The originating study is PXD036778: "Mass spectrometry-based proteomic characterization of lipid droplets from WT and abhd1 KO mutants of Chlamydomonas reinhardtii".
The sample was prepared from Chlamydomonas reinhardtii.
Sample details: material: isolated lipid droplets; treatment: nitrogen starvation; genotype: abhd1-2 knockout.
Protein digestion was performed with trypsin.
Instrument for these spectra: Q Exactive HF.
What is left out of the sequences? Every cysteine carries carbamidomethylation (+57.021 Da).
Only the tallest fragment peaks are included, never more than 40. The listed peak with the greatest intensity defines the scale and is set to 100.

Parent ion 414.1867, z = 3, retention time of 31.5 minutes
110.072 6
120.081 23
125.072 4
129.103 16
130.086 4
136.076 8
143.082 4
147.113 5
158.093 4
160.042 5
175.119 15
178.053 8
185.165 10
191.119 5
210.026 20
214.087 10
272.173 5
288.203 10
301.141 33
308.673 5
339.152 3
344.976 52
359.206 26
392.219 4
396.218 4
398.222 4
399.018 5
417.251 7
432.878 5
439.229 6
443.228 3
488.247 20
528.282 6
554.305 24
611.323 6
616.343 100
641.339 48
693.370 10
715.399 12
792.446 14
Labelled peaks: 641.34 y5+, 554.31 y4+, 120.08 immonium F, 175.12 y1+, 288.20 y2+, 417.25 y3+, 110.07 immonium H, 158.09 y1-NH3+
What it could be:
1. FMSSM[Oxidation]SHELR	60%
2. FM[Oxidation]SSMSHELR	40%
Precursor neutral mass: 1239.538 Da